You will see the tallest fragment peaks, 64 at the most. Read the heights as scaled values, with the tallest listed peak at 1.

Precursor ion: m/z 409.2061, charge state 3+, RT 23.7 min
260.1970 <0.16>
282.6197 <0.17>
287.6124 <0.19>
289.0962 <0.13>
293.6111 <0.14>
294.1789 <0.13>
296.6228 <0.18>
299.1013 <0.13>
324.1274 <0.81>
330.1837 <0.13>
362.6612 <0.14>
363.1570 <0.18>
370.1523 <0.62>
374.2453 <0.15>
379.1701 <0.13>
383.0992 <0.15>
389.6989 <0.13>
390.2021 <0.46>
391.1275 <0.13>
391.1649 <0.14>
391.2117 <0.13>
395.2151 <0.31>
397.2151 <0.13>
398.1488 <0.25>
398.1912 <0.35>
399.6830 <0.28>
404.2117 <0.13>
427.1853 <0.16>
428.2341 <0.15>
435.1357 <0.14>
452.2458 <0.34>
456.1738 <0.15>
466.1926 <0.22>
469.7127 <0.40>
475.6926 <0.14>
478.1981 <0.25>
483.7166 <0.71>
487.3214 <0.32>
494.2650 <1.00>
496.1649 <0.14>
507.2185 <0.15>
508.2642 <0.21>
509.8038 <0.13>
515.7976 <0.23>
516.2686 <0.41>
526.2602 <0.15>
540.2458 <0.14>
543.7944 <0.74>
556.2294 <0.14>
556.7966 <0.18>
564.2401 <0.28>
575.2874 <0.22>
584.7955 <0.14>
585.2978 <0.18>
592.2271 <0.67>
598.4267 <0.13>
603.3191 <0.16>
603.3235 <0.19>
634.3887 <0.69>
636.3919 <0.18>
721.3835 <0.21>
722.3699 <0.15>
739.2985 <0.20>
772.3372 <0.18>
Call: GHEMHFLNIK
ID confidence: 99%
Precursor error: -8.9 ppm
Intensity explained: 38%
Bonds covered: 7 of 9
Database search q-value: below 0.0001
Protein: Probable alpha-L-glutamate ligase (rimK, A0A1G5DRW0)
Precursor neutral mass: 1224.596 Da
Peak identities: 324.13 b(3); 483.72 b(8)++; 634.39 y(5); 592.23 b(5); 370.15 b(6)++; 390.20 y(9)+++; 516.27 y(8)++; 487.32 y(4); 398.15 int. HEM; 739.30 b(6); 287.61 b(5)-H2O++; 296.62 b(5)++; 585.30 y(9)++ 13C; 260.20 y(2); 374.25 y(3); 584.80 y(9)++

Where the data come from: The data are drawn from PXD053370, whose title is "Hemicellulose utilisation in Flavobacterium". This one is from Flavobacterium sp. F52. Conditions of this sample: material: whole cells; medium: minimal A medium with glucose. Proteolytic enzyme: trypsin. Data acquired on Orbitrap Fusion.